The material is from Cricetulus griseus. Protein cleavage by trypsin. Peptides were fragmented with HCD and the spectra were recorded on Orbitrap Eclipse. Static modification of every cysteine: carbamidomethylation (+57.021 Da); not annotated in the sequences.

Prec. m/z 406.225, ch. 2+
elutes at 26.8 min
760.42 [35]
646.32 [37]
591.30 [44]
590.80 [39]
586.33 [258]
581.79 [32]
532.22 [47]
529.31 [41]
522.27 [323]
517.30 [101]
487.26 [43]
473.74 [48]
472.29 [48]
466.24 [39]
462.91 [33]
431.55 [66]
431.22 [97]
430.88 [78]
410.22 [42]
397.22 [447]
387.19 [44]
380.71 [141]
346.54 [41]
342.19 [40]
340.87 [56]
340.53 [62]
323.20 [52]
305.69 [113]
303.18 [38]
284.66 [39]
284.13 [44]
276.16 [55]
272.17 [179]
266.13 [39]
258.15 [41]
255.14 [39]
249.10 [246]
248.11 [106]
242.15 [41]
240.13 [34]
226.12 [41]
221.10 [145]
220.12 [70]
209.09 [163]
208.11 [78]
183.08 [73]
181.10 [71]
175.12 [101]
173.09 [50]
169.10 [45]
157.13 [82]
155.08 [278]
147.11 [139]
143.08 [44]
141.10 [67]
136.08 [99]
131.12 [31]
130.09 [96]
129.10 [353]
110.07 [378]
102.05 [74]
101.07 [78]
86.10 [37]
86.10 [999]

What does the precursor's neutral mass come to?
The m/z less the proton mass (1.00728), all multiplied by 2, is 810.435 Da.

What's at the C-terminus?
Arginine, R.

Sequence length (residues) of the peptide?
The peptide is 8 residues long.

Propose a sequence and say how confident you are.
1. QPGGSIPR - confident, 99%

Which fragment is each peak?
86.10 [immonium L/I] | 101.07 [a1] | 155.08 [int(PG)] | 175.12 [y1] | 208.11 [b2-H2O] | 209.09 [b2-NH3] | 226.12 [b2] | 240.13 [int(GSI-H2O)] | 255.14 [a3] | 258.15 [int(GSI)] | 272.17 [y2] | 284.66 [y6-H2O²⁺] | 342.19 [y7²⁺] | 397.22 [p-H2O²⁺] | 472.29 [y4] | 522.27 [b6-H2O] | 529.31 [y5] | 586.33 [y6]